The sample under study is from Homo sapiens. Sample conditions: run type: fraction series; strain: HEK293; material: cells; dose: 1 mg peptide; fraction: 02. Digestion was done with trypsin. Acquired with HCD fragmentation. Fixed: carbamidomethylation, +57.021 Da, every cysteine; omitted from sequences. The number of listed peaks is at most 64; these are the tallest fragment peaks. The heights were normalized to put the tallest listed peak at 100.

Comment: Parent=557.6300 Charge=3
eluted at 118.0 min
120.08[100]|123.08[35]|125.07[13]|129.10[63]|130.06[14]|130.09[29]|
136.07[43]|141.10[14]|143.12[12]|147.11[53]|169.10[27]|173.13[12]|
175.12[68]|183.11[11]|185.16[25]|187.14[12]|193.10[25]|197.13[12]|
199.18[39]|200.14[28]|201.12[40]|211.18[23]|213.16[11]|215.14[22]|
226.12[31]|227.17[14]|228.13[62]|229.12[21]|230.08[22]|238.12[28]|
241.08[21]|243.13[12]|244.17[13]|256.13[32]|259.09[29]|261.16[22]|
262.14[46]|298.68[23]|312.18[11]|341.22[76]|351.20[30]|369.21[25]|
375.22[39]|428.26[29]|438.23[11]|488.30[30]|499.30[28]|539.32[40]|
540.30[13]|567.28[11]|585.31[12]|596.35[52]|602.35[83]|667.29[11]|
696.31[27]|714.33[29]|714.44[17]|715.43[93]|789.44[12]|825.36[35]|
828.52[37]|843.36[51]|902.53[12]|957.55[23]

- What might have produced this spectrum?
  1. PASISEEELLNLIN[Deamidated]K: high

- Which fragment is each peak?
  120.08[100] n/a|123.08[35] n/a|125.07[13] n/a|129.10[63] y1-H2O|130.06[14] n/a|130.09[29] y1-NH3|
136.07[43] n/a|141.10[14] a2|143.12[12] n/a|147.11[53] y1|169.10[27] b2|173.13[12] int SI-CO|
175.12[68] n/a|183.11[11] int SI-H2O|185.16[25] n/a|187.14[12] n/a|193.10[25] n/a|197.13[12] n/a|
199.18[39] int LL-CO|200.14[28] n/a|201.12[40] int SI|211.18[23] n/a|213.16[11] n/a|215.14[22] int EL-CO|
226.12[31] n/a|227.17[14] int LL|228.13[62] a3|229.12[21] int IN[Deamidated]|230.08[22] n/a|238.12[28] b3-H2O|
241.08[21] int EE-H2O|243.13[12] int EL|244.17[13] n/a|256.13[32] b3|259.09[29] int EE|261.16[22] n/a|
262.14[46] y2|298.68[23] n/a|312.18[11] n/a|341.22[76] a4|351.20[30] b4-H2O|369.21[25] b4|
375.22[39] y3|428.26[29] n/a|438.23[11] b5-H2O|488.30[30] y4|499.30[28] n/a|539.32[40] n/a|
540.30[13] n/a|567.28[11] b6-H2O|585.31[12] y5-NH3|596.35[52] n/a|602.35[83] y5|667.29[11] n/a|
696.31[27] b7-H2O|714.33[29] b7|714.44[17] n/a|715.43[93] y6|789.44[12] n/a|825.36[35] b8-H2O|
828.52[37] y7|843.36[51] b8|902.53[12] n/a|957.55[23] y8

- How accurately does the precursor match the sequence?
  The error is -5.5 ppm relative to the theoretical m/z of 557.6331.